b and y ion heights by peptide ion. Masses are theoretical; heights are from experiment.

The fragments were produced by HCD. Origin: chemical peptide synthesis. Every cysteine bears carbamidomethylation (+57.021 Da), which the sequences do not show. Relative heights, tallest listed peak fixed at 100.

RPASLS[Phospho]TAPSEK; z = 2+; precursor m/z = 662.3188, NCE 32
> 147.113 = 30.0 "y1"
> 254.161 = 33.0 "b2"
> 276.155 = 15.0 "y2"
> 325.198 = 3.0 "b3"
> 363.187 = 11.0 "y3"
> 412.230 = 4.0 "b4"
> 460.240 = 100.0 "y4"
> 525.314 = 5.0 "b5"
> 531.277 = 13.0 "y5"
> 632.325 = 8.0 "y6"
> 793.360 = 5.0 "b7"
> 864.398 = 18.0 "b8"
> 1070.477 = 8.0 "y10"
> 1177.525 = 7.0 "b11"

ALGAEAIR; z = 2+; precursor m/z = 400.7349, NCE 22
> 175.119 = 2.0 "y1"
> 185.128 = 23.0 "b2"
> 242.150 = 5.0 "b3"
> 288.203 = 1.0 "y2"
> 313.187 = 2.0 "b4"
> 359.240 = 4.0 "y3"
> 365.216 = 9.0 "y7 2+"
> 488.283 = 9.0 "y4"
> 559.320 = 6.0 "y5"
> 616.341 = 100.0 "y6"
> 729.425 = 2.0 "y7"

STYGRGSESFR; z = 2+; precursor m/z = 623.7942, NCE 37
> 175.119 = 100.0 "y1"
> 189.087 = 33.0 "b2"
> 322.187 = 8.0 "y2"
> 355.167 = 7.0 "b7 2+"
> 409.172 = 2.0 "b4"
> 409.219 = 40.0 "y3"
> 419.712 = 6.0 "y7 2+"
> 448.223 = 7.0 "y8 2+"
> 529.754 = 10.0 "y9 2+"
> 538.262 = 9.0 "y4"
> 565.273 = 16.0 "b5"
> 580.278 = 5.0 "y10 2+"
> 622.294 = 5.0 "b6"
> 625.294 = 15.0 "y5"
> 682.315 = 87.0 "y6"
> 709.326 = 6.0 "b7"
> 838.369 = 42.0 "b8"
> 925.401 = 27.0 "b9"
> 1072.469 = 15.0 "b10"

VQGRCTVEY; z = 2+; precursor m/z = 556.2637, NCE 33
> 182.081 = 59.8 "y1"
> 228.134 = 24.7 "b2"
> 301.147 = 1.0 "b5 2+"
> 311.124 = 7.2 "y2"
> 351.671 = 15.5 "b6 2+"
> 401.205 = 6.2 "b7 2+"
> 441.257 = 6.2 "b4"
> 465.727 = 4.1 "b8 2+"
> 506.729 = 2.1 "y8 2+"
> 601.287 = 5.2 "b5"
> 702.335 = 57.7 "b6"
> 801.404 = 89.7 "b7"
> 827.372 = 3.1 "y6"
> 884.393 = 100.0 "y7"
> 930.446 = 67.0 "b8"
> 1012.452 = 21.7 "y8"

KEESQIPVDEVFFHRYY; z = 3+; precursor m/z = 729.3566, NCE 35
> 182.081 = 8.0 "y1"
> 258.145 = 9.0 "b2"
> 301.643 = 3.0 "b5 2+"
> 319.656 = 19.0 "y4 2+"
> 345.145 = 24.0 "y2"
> 358.185 = 5.0 "b6 2+"
> 387.187 = 10.0 "b3"
> 393.190 = 20.0 "y5 2+"
> 406.711 = 5.0 "b7 2+"
> 466.724 = 20.0 "y6 2+"
> 501.246 = 34.0 "y3"
> 513.759 = 3.0 "b9 2+"
> 516.259 = 7.0 "y7 2+"
> 578.280 = 3.0 "b10 2+"
> 580.780 = 5.0 "y8 2+"
> 602.278 = 36.0 "b5"
> 638.305 = 69.0 "y4"
> 687.828 = 3.0 "y10 2+"
> 715.362 = 100.0 "b6"
> 736.354 = 29.0 "y11 2+"
> 785.373 = 61.0 "y5"
> 792.896 = 4.0 "y12 2+"
> 812.415 = 2.0 "b7"
> 900.441 = 1.0 "y14 2+"
> 911.483 = 6.0 "b8"
> 921.463 = 1.0 "b15 2+"
> 932.441 = 76.0 "y6"
> 1026.510 = 10.0 "b9"
> 1029.484 = 1.0 "y16 2+"
> 1031.510 = 17.0 "y7"
> 1155.553 = 13.0 "b10"
> 1160.552 = 13.0 "y8"
> 1254.621 = 4.0 "b11"
> 1275.579 = 16.0 "y9"
> 1374.648 = 4.0 "y10"
> 1471.700 = 13.0 "y11"

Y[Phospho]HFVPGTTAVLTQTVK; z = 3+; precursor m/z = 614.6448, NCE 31
> 147.113 = 26.0 "y1"
> 246.181 = 4.0 "y2"
> 347.229 = 15.0 "y3"
> 381.096 = 13.0 "b2"
> 394.747 = 2.0 "y7 2+"
> 441.681 = 3.0 "b7 2+"
> 475.287 = 11.0 "y4"
> 492.205 = 6.0 "b8 2+"
> 527.723 = 7.0 "b9 2+"
> 528.164 = 25.0 "b3"
> 576.335 = 69.0 "y5"
> 627.233 = 87.0 "b4"
> 689.419 = 100.0 "y6"
> 781.307 = 23.0 "b6"
> 788.488 = 71.0 "y7"
> 859.525 = 36.0 "y8"
> 882.355 = 9.0 "b7"
> 960.572 = 7.0 "y9"
> 983.402 = 3.0 "b8"
> 1054.439 = 13.0 "b9"
> 1153.508 = 6.0 "b10"

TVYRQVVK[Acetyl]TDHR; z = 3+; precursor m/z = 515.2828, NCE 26
> 156.593 = 2.0 "y2 2+"
> 175.119 = 4.0 "y1"
> 201.123 = 13.0 "b2"
> 264.630 = 2.0 "y4 2+"
> 312.178 = 22.0 "y2"
> 324.677 = 2.0 "b5 2+"
> 349.683 = 6.0 "y5 2+"
> 374.211 = 6.0 "b6 2+"
> 399.217 = 5.0 "y6 2+"
> 423.745 = 2.0 "b7 2+"
> 427.205 = 5.0 "y3"
> 508.798 = 3.0 "b8 2+"
> 528.253 = 18.0 "y4"
> 590.831 = 4.0 "y9 2+"
> 648.346 = 5.0 "b5"
> 672.363 = 100.0 "y10 2+"
> 698.358 = 21.0 "y5"
> 721.897 = 6.0 "y11 2+"
> 747.415 = 14.0 "b6"
> 797.426 = 8.0 "y6"
> 846.483 = 8.0 "b7"
> 1016.589 = 2.0 "b8"

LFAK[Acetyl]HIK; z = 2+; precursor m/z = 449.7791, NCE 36
> 147.113 = 22.0 "y1"
> 260.197 = 16.0 "y2"
> 261.160 = 18.0 "b2"
> 319.703 = 5.0 "y5 2+"
> 332.197 = 1.0 "b3"
> 393.237 = 14.0 "y6 2+"
> 397.256 = 63.0 "y3"
> 502.302 = 3.0 "b4"
> 567.361 = 36.0 "y4"
> 638.398 = 100.0 "y5"
> 639.361 = 30.0 "b5"
> 785.467 = 53.0 "y6"

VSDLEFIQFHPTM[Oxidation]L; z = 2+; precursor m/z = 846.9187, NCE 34
> 132.102 = 1.0 "y1"
> 187.108 = 17.0 "b2"
> 279.137 = 19.0 "y2"
> 302.135 = 100.0 "b3"
> 380.185 = 10.0 "y3"
> 415.219 = 13.0 "b4"
> 477.238 = 73.0 "y4"
> 544.261 = 11.0 "b5"
> 614.297 = 23.0 "y5"
> 691.330 = 8.0 "b6"
> 761.365 = 17.0 "y6"
> 804.414 = 1.0 "b7"
> 889.424 = 18.0 "y7"
> 1002.508 = 26.0 "y8"
> 1149.576 = 26.0 "y9"
> 1278.619 = 13.0 "y10"
> 1391.703 = 3.0 "y11"
> 1506.730 = 2.0 "y12"
> 1593.762 = 1.0 "y13"

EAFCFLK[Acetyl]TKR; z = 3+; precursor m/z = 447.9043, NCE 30
> 175.119 = 17.0 "y1"
> 201.087 = 5.0 "b2"
> 202.634 = 2.0 "y3 2+"
> 287.687 = 14.0 "y4 2+"
> 303.214 = 6.0 "y2"
> 344.229 = 29.0 "y5 2+"
> 404.262 = 23.0 "y3"
> 417.763 = 71.0 "y6 2+"
> 497.779 = 100.0 "y7 2+"
> 571.313 = 32.0 "y8 2+"
> 574.367 = 43.0 "y4"
> 606.832 = 5.0 "y9 2+"
> 687.451 = 33.0 "y5"
> 834.520 = 22.0 "y6"
> 994.550 = 4.0 "y7"

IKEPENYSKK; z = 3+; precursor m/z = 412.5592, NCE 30
> 147.113 = 22.0 "y1"
> 234.644 = 3.0 "b4 2+"
> 242.186 = 52.0 "b2"
> 275.208 = 4.0 "y2"
> 299.166 = 15.0 "b5 2+"
> 320.177 = 7.0 "y5 2+"
> 356.187 = 2.0 "b6 2+"
> 362.240 = 9.0 "y3"
> 371.229 = 69.0 "b3"
> 433.224 = 54.0 "y7 2+"
> 468.282 = 11.0 "b4"
> 525.303 = 19.0 "y4"
> 561.793 = 40.0 "y9 2+"
> 597.324 = 38.0 "b5"
> 639.346 = 100.0 "y5"
> 711.367 = 13.0 "b6"
> 768.389 = 23.0 "y6"
> 865.441 = 82.0 "y7"
> 994.484 = 7.0 "y8"

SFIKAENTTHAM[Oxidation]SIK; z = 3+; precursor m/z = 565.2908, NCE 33
> 147.113 = 28.0 "y1"
> 235.108 = 61.0 "b2"
> 260.197 = 4.0 "y2"
> 347.229 = 7.0 "y3"
> 348.192 = 8.0 "b3"
> 351.684 = 16.0 "y6 2+"
> 402.208 = 4.0 "y7 2+"
> 446.232 = 1.0 "b8 2+"
> 452.731 = 3.0 "y8 2+"
> 476.287 = 2.0 "b4"
> 494.264 = 6.0 "y4"
> 509.753 = 7.0 "y9 2+"
> 547.324 = 4.0 "b5"
> 565.301 = 100.0 "y5"
> 574.274 = 7.0 "y10 2+"
> 600.804 = 14.0 "b11 2+"
> 609.793 = 37.0 "y11 2+"
> 673.840 = 47.0 "y12 2+"
> 676.366 = 5.0 "b6"
> 702.360 = 24.0 "y6"
> 717.838 = 7.0 "b13 2+"
> 730.382 = 23.0 "y13 2+"
> 774.380 = 1.0 "b14 2+"
> 790.409 = 5.0 "b7"
> 803.408 = 8.0 "y7"
> 891.457 = 3.0 "b8"
> 904.456 = 4.0 "y8"
> 992.505 = 2.0 "b9"
> 1018.499 = 3.0 "y9"
> 1147.541 = 3.0 "y10"
> 1200.601 = 2.0 "b11"
> 1218.578 = 5.0 "y11"